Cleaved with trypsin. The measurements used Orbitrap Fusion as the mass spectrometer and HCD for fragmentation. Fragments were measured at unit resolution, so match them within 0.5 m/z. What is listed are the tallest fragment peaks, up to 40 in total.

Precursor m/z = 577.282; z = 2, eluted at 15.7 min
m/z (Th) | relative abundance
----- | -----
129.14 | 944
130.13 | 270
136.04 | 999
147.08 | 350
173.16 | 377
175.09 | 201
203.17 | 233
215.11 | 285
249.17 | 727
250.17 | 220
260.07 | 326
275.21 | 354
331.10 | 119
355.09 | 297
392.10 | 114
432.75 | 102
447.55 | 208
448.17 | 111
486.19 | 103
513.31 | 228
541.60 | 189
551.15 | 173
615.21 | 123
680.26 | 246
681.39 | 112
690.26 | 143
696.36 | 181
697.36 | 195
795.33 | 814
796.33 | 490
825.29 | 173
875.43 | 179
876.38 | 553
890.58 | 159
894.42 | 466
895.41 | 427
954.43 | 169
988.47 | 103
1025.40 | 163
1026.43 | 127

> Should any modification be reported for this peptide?
No, none to report.

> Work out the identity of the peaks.
b2 or y1-H2O 129.14, y6 795.33, y6 M+1 796.33, y7 894.42, y2 275.21, y1 147.08, b3 260.07, y5 680.26, y8^2+ 513.31, y4 551.15, y8 1025.40, y8 M+1 1026.43, a4 331.10, y5 M+1 681.39, y7^2+ 448.17

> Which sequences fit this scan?
AGMVDEFEKK
Match confidence: confident

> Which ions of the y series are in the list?
y1, y2, y4, y5, y6, y7 and y8.

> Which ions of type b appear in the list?
b3.